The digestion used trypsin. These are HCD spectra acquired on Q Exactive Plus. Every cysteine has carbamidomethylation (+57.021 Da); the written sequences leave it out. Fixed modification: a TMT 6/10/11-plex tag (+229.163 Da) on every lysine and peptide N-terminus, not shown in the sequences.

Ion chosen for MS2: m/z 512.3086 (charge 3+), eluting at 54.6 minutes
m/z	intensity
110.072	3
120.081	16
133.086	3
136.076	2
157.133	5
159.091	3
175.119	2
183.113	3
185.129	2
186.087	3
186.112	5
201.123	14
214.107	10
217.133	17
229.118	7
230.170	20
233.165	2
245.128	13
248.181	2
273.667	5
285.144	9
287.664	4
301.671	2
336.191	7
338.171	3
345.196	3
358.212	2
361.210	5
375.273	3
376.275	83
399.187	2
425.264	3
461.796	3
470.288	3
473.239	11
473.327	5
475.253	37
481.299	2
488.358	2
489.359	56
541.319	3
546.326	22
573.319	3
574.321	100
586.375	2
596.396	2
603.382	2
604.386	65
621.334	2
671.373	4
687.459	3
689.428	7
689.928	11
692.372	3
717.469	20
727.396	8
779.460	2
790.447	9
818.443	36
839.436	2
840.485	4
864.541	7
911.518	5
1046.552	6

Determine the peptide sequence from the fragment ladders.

The uncharged mass of the precursor at m/z 512.3086 (3+) is 1533.904 Da.

With water plus a proton (19.018) as the starting point, the y ladder from the C-terminus reads:
y1 376.275: +357.257 = K(+229.16)
y2 489.359: +113.084 = L/I
y3 604.386: +115.027 = D
y4 717.469: +113.083 = L/I
y5 864.541: +147.072 = F
Subtract the last y ion from the whole peptide (MH+): 670.37 = residues left unassigned

Stepping through the b ions from the N-terminus, beginning from a proton (1.007):
b1 361.210: +360.203 = M with the terminal +229.16
b2 475.253: +114.043 = N
b3 574.321: +99.068 = V
b4 671.373: +97.052 = P
b5 818.443: +147.070 = F
b7 1046.552: +228.109 = a gap (could be D + L/I, or E + V, or M + P, in either order)
Mass difference, last b ion to MH+ minus H2O: 470.35 = a gap (could be K(+229.16) + L/I, in either order)

The sequence assigned to this spectrum is MNVPFLDIK, and its computed mass is 1533.899 Da. The steps do not tell L from I, so the letters chosen there are not shown by the ladders.

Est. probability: 99%
Peaks accounted for: F immonium = 120.081; internal LD-CO = 201.123; internal PF-CO = 217.133; internal LD = 229.118; whole tag = 230.170; internal PF = 245.128; internal PFL = 358.212; b1+ = 361.210; y1+ = 376.275; internal PFLD = 473.239; b2+ = 475.253; y6++ = 481.299; y2+ = 489.359; a3+ = 546.326; b3+ = 574.321; y3-H2O+ = 586.375; y3+ = 604.386; b4+ = 671.373; y4+ = 717.469; a5+ = 790.447; b5+ = 818.443; y5+ = 864.541; b7+ = 1046.552